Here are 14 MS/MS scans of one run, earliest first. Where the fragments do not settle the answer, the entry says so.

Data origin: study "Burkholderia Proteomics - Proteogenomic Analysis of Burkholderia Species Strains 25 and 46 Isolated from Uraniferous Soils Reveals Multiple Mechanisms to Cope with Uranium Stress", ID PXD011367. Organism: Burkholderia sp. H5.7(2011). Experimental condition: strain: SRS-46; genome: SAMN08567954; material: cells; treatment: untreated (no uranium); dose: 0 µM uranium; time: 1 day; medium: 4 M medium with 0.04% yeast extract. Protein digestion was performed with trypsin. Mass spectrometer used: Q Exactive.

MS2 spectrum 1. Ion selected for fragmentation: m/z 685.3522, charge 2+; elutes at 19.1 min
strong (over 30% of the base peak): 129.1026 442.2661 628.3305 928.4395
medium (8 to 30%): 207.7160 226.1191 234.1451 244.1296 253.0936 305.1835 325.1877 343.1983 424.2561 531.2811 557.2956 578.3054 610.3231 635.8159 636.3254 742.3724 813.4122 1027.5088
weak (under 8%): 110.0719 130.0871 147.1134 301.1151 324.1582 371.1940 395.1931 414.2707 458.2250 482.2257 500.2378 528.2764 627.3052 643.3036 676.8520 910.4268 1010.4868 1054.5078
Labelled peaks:
147.1134,y1 +K
234.1451,y2 +S
305.1835,y3 +A
531.2811,y5 +PE
628.3305,y6 +P
813.4122,y8 +GQ
928.4395,y9 +N[+0.9840]
1027.5088,y10 +V
578.3054,y11(2+) +K
635.8159,y12(2+) +D
343.1983,b3 +VDK
442.2661,b4 +V
557.2956,b5 +N[+0.9840]
742.3724,b7 +GQ
129.1026,y1-18
130.0871,y1-17
610.3231,y6-18
910.4268,y9-18
1010.4868,y10-17
627.3052,y12-17(2+)
325.1877,b3-18
424.2561,b4-18
414.2707,a4
226.1191,int(QP)
244.1296,int(DK)
301.1151,int(N[+0.9840]GQ)
324.1582,int(PPE)
395.1931,int(PPEA)
458.2250,int(DKVN[+0.9840])
482.2257,int(PPEAS)
Peptide call: VDKVN[+0.9840]GQPPEASK, probability 0.99

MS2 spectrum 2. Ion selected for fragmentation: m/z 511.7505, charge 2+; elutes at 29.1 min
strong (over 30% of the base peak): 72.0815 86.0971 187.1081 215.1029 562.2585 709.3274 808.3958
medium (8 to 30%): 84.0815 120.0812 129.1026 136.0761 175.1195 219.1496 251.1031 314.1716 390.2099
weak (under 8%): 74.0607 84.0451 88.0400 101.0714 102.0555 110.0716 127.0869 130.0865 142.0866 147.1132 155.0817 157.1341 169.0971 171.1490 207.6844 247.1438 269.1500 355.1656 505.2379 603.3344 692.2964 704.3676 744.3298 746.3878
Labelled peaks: -
Peptide call: not identified

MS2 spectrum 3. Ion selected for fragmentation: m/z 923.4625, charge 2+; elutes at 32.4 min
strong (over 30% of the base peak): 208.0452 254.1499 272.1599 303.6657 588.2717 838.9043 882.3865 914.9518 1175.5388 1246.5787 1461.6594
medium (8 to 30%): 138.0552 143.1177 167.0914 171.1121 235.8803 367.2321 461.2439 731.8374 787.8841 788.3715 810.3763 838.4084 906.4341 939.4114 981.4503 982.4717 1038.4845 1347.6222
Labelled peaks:
461.2439,y4
810.3763,y6 +YE[+57.0215]
939.4114,y7 +E
1038.4845,y8 +V
1175.5388,y9 +H
588.2717,y9(2+)
1246.5787,y10 +A
1347.6222,y11 +T
1461.6594,y12 +N
787.8841,y13(2+) +I
838.4084,y14(2+) +T
171.1121,b2 +GI
272.1599,b3 +T
254.1499,b3-18
367.2321,b4-18
143.1177,a2
914.9518,precursor-17(2+)
838.9043,y14(2+) M+1
Peptide call: GITINTAHVEYE[+57.0215]TANR, probability 0.65; or GITINTAH[+57.0215]VEYETANR, probability 0.05; or another sequence or form, probability 0.30

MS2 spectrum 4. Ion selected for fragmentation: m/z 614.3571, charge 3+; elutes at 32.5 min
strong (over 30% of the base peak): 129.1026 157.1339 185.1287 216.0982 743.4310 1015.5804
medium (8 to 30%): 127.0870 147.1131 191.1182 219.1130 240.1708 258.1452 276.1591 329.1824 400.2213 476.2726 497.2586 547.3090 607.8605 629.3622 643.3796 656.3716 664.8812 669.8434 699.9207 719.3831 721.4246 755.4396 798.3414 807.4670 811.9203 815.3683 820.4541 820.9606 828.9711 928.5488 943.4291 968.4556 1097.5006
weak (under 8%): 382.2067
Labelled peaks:
147.1131,y1 +K
276.1591,y2 +E
476.2726,y4 +SI
547.3090,y5 +A
743.4310,y7 +PV
928.5488,y9 +GK
1015.5804,y10 +S
629.3622,y12(2+) +AK[+43.0058]
664.8812,y13(2+) +A
721.4246,y14(2+) +L
828.9711,y16(2+) +SQ
185.1287,b2 +AL
400.2213,b4 +SQ
129.1026,y1-18
258.1452,y2-18
656.3716,y13-17(2+)
820.4541,y16-17(2+)
382.2067,b4-18
157.1339,a2
216.0982,int(SQ)
329.1824,int(LSQ)
820.9606,y16-17(2+) M+1
Peptide call: ALSQLAAK[+43.0058]SGKPVASIEK, probability 0.85; or another sequence or form, probability 0.15

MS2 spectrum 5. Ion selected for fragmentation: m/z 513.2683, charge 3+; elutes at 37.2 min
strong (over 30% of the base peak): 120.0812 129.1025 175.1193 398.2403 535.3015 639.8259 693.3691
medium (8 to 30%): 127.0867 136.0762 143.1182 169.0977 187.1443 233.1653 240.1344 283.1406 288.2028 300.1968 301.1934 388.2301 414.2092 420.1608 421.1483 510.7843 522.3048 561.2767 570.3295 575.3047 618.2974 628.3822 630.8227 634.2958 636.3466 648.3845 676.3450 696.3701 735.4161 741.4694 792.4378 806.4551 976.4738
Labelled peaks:
175.1193,y1 +R
288.2028,y2 +I
522.3048,y4 +SF
636.3466,y5 +N
693.3691,y6 +G
792.4378,y7 +V
414.2092,b3 +K[+43.0058]QN
561.2767,b4 +F
618.2974,b5 +G
676.3450,y6-17
283.1406,b2-17
120.0812,imm F
Peptide call: K[+43.0058]QNFGQVGNSFIR, probability 0.70; or [+43.0058]-KQNFGQVGNSFIR, probability 0.10; or another sequence or form, probability 0.20

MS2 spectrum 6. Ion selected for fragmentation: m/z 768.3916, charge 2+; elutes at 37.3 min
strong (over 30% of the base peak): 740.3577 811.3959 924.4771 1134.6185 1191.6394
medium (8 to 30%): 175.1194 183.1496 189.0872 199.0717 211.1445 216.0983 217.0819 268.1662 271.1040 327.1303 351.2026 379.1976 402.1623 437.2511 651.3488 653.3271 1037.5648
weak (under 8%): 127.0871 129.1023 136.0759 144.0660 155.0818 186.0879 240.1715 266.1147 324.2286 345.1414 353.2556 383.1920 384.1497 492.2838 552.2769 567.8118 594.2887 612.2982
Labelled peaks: -
Peptide call: none found

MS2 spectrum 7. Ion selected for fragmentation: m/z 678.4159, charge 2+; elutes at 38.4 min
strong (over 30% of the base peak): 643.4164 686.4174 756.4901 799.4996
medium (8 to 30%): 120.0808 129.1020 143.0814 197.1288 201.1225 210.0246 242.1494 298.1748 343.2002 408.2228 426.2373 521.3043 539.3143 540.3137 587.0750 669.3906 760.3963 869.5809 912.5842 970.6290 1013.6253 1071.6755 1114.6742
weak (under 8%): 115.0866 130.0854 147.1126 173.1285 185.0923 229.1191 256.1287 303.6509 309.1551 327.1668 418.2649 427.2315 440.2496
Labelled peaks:
147.1126,y1 +K
418.2649,y4 +GTI
686.4174,y6 +PK[+43.0058]
799.4996,y7 +L
912.5842,y8 +I
1013.6253,y9 +T
1114.6742,y10 +T
143.0814,b2 +AA
242.1494,b3 +V
343.2002,b4 +T
129.1020,y1-18
130.0854,y1-17
669.3906,y6-17
426.2373,b5-18
539.3143,b6-18
540.3137,b11-17(2+)
115.0866,a2
173.1285,int(VT-28)
201.1225,int(VT)
427.2315,int(PK[+43.0058]GT)
Peptide call: AAVTTILPK[+43.0058]GTIK, probability 0.90

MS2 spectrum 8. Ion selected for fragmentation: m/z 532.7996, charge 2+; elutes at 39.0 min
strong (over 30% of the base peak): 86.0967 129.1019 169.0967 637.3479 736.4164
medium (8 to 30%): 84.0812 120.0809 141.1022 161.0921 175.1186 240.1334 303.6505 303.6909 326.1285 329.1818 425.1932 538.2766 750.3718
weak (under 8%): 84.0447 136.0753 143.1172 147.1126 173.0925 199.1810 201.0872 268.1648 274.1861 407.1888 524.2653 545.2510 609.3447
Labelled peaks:
161.0921,y2 +AA
329.1818,y4 +PA
326.1285,b2 +H[+57.0215]M
425.1932,b3 +V
538.2766,b4 +I
637.3479,b5 +V
736.4164,b6 +V
407.1888,b3-18
141.1022,int(PA-28)
169.0967,int(PA)
240.1334,int(PAA)
268.1648,int(VPA)
86.0967,imm L/I
Peptide call: H[+57.0215]MVIVVPAAA, probability 0.50; or [+57.0215]-HMVIVVPAAA, probability 0.15; or HM[+57.0215]VIVVPAAA, probability 0.10; or another sequence or form, probability 0.25

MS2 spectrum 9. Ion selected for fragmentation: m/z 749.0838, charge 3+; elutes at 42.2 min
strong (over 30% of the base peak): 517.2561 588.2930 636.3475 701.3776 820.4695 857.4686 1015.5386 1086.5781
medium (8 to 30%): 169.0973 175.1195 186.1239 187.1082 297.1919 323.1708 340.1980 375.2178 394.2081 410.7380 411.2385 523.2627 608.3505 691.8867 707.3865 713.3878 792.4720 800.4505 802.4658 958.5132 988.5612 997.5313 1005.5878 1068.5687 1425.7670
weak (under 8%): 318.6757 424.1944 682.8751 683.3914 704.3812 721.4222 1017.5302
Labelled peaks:
175.1195,y1 +R
517.2561,y5
588.2930,y6 +A
701.3776,y7 +I
800.4505,y8 +V
857.4686,y9 +G
958.5132,y10 +T
1015.5386,y11 +G
1086.5781,y12 +A
1425.7670,y15 +PAK[+43.0058]
713.3878,y15(2+)
424.1944,b5
523.2627,b6 +V
636.3475,b7 +L
318.6757,b7(2+)
375.2178,b8(2+) +L
820.4695,b9 +A
410.7380,b9(2+)
988.5612,b11 +PA
997.5313,y11-18
1068.5687,y12-18
704.3812,y15-18(2+)
802.4658,b9-18
608.3505,a7
792.4720,a9
169.0973,int(AP)
340.1980,int(PAK[+43.0058])
411.2385,int(APAK[+43.0058])
Peptide call: HGASAVLLAPAK[+43.0058]AGTGVIAGGPMR, probability 0.90

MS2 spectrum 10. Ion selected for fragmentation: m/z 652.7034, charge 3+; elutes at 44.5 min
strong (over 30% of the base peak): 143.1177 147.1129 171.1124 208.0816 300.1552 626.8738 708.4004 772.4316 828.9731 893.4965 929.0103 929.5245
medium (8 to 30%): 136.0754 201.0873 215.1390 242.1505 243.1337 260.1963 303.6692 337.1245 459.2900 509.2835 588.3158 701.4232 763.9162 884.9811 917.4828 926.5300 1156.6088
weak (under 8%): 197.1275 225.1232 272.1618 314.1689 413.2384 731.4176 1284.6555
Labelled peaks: -
Peptide call: none found

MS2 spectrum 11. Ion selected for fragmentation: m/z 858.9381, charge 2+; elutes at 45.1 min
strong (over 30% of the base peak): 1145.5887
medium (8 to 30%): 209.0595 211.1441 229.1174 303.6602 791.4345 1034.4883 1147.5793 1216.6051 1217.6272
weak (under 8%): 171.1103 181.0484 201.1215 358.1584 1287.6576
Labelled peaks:
791.4345,y7
1145.5887,y10 +PQE
1287.6576,y12 +AA
229.1174,b2 +VE
358.1584,b3 +E
201.1215,a2
171.1103,int(GI)
Peptide call: VEEAAAPQEGIDAFLR picked at isotope +1, probability 0.90

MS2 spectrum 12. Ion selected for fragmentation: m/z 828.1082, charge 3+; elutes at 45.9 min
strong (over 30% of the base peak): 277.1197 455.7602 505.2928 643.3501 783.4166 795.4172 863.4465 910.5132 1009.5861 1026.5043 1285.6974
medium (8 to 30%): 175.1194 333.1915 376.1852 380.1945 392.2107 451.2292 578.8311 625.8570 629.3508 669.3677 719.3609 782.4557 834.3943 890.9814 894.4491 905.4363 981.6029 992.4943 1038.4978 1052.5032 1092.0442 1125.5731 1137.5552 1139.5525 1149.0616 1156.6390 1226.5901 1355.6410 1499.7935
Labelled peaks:
333.1915,y2 +WK
629.3508,y5 +PQA
783.4166,y7 +PG
392.2107,y7(2+)
1026.5043,y9 +DQ
1125.5731,y10 +V
894.4491,y8-17
669.3677,b12-18(2+)
Peptide call: RPGLASRLQ[+0.9840]VFEVDQPGPQAWK picked at isotope +2, probability 0.35; or RPGLASRLQVFEVDQPGPQAWK picked at isotope +3, probability 0.25; or another sequence or form, probability 0.40

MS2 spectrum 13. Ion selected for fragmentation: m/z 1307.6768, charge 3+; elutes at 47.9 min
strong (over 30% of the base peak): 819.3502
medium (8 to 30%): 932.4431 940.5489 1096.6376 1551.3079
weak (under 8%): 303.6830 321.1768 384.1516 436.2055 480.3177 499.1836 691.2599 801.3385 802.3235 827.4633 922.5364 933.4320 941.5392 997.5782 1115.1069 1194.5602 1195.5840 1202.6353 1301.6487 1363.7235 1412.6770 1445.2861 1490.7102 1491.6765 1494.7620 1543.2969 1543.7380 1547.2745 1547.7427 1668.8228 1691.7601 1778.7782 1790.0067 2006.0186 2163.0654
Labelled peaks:
321.1768,y3 +SSK
436.2055,y4 +D
819.3502,y8
932.4431,y9 +I
1194.5602,y11 +YV
1691.7601,y16
1778.7782,y17 +S
1412.6770,y27(2+)
1490.7102,y29(2+) +GV
1547.2745,y30(2+) +L
827.4633,b8
940.5489,b9 +L
997.5782,b10 +G
1096.6376,b11 +V
1790.0067,b18
1115.1069,b22(2+)
1363.7235,b27(2+)
1494.7620,b29(2+) +YV
1551.3079,b30(2+) +I
801.3385,y8-18
802.3235,y8-17
922.5364,b9-18
1301.6487,precursor-17(3+)
384.1516,int(PGND)
480.3177,int(PVIAV)
Peptide call: IAVTEANKLGVPVIAVVDTNHSPEGVDYVIPGNDDSSK picked at isotope +1, probability 0.90

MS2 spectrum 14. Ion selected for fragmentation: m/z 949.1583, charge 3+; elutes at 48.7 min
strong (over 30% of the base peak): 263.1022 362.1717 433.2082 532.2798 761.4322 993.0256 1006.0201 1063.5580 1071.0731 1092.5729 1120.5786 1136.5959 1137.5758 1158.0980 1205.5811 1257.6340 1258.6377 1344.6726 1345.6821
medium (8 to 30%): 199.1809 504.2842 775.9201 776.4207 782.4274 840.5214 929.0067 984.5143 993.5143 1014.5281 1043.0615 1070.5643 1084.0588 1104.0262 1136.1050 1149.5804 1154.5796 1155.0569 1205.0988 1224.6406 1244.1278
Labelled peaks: -
Peptide call: no confident match